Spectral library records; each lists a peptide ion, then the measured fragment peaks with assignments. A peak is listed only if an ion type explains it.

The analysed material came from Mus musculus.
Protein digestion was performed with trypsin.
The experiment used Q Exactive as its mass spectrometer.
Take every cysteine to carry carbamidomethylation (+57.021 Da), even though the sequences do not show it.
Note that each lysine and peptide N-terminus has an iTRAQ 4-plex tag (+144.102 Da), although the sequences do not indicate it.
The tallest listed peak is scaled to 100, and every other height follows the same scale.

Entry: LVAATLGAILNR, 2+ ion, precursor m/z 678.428
145.108 45 whole tag
158.092 9 y(1)-NH3
175.119 60 y(1)
230.198 25 a(1)
242.149 15 int(VAA)
258.193 62 b(1)
272.135 11 y(2)-NH3
329.266 8 a(2)
355.233 8 int(LGAI)
357.263 36 b(2)
385.219 10 y(3)-NH3
428.297 49 b(3)
499.337 21 b(4)
582.375 28 b(5)-H2O
586.363 9 y(5)
600.385 9 b(5)
643.386 40 y(6)
756.472 21 y(7)
770.492 12 b(7)
857.519 48 y(8)
928.558 56 y(9)
982.568 10 y(10)-NH3
999.594 100 y(10)
1098.660 83 y(11)
Confidence in the match: 0.99

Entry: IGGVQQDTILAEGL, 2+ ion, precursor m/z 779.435
132.102 30 y(1)
145.109 17 whole tag
157.134 13 int(LA-CO)
173.092 17 int(AE-CO)
185.128 22 int(LA)
189.123 24 y(2)
199.071 9 int(DT-H2O)
201.087 30 int(AE)
217.081 8 int(DT)
240.097 7 int(AEG-H2O)
244.093 9 int(QD)
258.108 10 int(AEG)
258.193 7 b(1)
300.156 13 y(3)-H2O
371.191 7 y(4)-H2O
372.236 26 b(3)
443.308 25 a(4)
471.305 81 b(4)
599.363 91 b(5)
699.425 7 a(6)
727.421 37 b(6)
842.449 73 b(7)
915.506 8 a(8)
925.485 100 b(8)-H2O
943.497 99 b(8)
1028.588 14 a(9)
1038.570 25 b(9)-H2O
1056.581 53 b(9)
1169.663 10 b(10)
Confidence in the match: 0.99

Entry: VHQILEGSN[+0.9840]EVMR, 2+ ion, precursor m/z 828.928
110.071 48 imm H
112.087 8 imm R-NH3
145.108 40 whole tag
158.092 13 y(1)-NH3
175.119 76 y(1)
201.123 7 int(EV-CO)
216.182 11 a(1)
229.118 8 int(EV)
244.177 7 b(1)
266.124 20 int(HQ)
289.133 23 y(2)-NH3
379.210 10 int(HQI)
381.239 11 b(2)
405.228 17 y(3)
492.291 11 int(HQIL)
509.297 28 b(3)
516.260 10 y(4)-H2O
534.270 100 y(4)
622.377 13 b(4)
631.286 7 y(5)-H2O
649.297 24 y(5)
793.348 20 y(7)
922.396 15 y(8)
1035.471 23 y(9)
1148.564 18 y(10)
1259.608 9 y(11)-NH3
1276.618 8 y(11)
1413.676 8 y(12)
Confidence in the match: 0.99